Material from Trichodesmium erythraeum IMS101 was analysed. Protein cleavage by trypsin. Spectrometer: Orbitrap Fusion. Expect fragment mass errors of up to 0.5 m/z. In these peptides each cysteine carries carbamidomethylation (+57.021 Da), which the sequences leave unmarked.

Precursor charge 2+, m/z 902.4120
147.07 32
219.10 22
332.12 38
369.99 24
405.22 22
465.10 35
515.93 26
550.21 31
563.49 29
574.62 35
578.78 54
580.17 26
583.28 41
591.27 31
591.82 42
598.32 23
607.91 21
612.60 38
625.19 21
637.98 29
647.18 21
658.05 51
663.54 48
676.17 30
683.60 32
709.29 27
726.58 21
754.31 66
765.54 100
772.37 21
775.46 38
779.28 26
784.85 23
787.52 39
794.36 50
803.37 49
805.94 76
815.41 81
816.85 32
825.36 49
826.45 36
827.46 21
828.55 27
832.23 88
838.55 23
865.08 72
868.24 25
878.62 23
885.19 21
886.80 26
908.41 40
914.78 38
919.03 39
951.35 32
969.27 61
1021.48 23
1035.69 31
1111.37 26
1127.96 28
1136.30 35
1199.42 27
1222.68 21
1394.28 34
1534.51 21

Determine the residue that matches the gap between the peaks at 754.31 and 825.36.
gap=71.05; residue=alanine (A); residue mass=71.04

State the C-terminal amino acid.
K = lysine.

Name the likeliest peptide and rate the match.
FAQGNSNLM(+15.99)AYCVNAK
Confidence: almost certain, 99%

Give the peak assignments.
147.07 is y1 | 219.10 is b2 | 332.12 is y3 | 591.27 is y5 | 754.31 is y6 | 825.36 is y7 | 832.23 is b8 | 1199.42 is y10

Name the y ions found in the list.
y1, y3, y5, y6, y7 and y10.

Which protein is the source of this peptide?
Methyltransferase type 11 (Tery_1479, Q115Q6), residues 251 to 266.

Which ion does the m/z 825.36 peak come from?
You are looking at y7 at m/z 825.36, which corresponds to the last 7 residues (AYCVNAK), charge 1+.

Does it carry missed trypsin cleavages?
Count: 0.